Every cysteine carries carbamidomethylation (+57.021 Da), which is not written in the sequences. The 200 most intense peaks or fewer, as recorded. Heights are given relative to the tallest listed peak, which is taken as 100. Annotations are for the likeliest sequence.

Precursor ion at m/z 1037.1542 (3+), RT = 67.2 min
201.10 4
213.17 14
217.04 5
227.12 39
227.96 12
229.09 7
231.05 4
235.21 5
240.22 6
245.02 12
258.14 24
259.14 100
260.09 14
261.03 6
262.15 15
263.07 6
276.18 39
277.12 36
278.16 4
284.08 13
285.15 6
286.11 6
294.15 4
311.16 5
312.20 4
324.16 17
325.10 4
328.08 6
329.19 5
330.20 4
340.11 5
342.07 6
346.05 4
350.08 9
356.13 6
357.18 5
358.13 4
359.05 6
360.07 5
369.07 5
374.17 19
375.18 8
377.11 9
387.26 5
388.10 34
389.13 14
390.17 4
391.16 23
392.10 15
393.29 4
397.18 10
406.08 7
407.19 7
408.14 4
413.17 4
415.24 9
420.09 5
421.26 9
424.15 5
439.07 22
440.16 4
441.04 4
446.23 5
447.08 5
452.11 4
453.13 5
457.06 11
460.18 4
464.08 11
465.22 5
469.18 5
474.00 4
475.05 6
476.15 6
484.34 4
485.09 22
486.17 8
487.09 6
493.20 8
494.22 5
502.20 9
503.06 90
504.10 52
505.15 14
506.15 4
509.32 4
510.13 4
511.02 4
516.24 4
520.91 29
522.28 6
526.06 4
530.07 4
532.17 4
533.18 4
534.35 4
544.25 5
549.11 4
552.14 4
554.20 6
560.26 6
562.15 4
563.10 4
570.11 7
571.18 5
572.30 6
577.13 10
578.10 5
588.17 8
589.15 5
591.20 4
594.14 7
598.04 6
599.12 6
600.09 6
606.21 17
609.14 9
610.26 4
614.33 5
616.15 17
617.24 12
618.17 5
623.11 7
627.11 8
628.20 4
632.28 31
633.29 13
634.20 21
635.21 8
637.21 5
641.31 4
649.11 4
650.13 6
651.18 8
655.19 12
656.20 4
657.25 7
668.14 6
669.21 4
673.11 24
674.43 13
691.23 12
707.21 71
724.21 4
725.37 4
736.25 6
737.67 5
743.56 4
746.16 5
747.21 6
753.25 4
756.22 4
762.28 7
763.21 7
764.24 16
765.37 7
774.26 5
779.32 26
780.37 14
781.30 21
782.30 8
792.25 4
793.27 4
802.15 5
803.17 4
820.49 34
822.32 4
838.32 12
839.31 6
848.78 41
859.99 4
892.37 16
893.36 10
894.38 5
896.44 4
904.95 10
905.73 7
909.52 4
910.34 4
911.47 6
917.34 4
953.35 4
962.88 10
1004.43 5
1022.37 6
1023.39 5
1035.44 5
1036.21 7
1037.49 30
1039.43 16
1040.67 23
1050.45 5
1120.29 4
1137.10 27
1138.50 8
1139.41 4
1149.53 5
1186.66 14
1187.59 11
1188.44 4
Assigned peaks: 276.18 = y2, 391.16 = y3, 632.28 = y5, 779.32 = y6, 892.37 = y7, 1039.43 = y8, 1186.66 = y9, 707.21 = y11++, 848.78 = y14++, 904.95 = y15++, 406.08 = b3, 634.20 = b5, 691.23 = b6, 838.32 = b7, 258.14 = y2-H2O, 374.17 = y3-NH3, 388.10 = b3-H2O, 503.06 = b4-H2O, 616.15 = b5-H2O, 606.21 = a5, 259.14 = b2-H2O or y2-NH3, 633.29 = y5 isotope, 635.21 = b5 isotope, 780.37 = y6 isotope, 839.31 = b7 isotope, 893.36 = y7 isotope, 1187.59 = y9 isotope
Top candidate: EM(+15.99)EDLGFSDFNLGPEPEFFLFKLDEK (near certain)
Error: +3.0 ppm
Explained intensity: 34%
Cleavages seen: 14 of 25
From protein: Glutamine synthetase (glnA, P12425)
Protein positions: 118-143
Species: Bacillus subtilis
Residues the ladder does not order: E1-E3, D4-L5, S8-N11, G13-E15, P16-E17, K22-L23, E25-K26

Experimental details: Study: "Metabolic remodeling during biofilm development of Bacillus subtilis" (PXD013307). Biological source: Bacillus subtilis subsp. subtilis NCIB 3610 = ATCC 6051 = DSM 10. The protease used was trypsin. The fragmentation method was HCD. The fragment scans are low resolution (about ±0.5 m/z).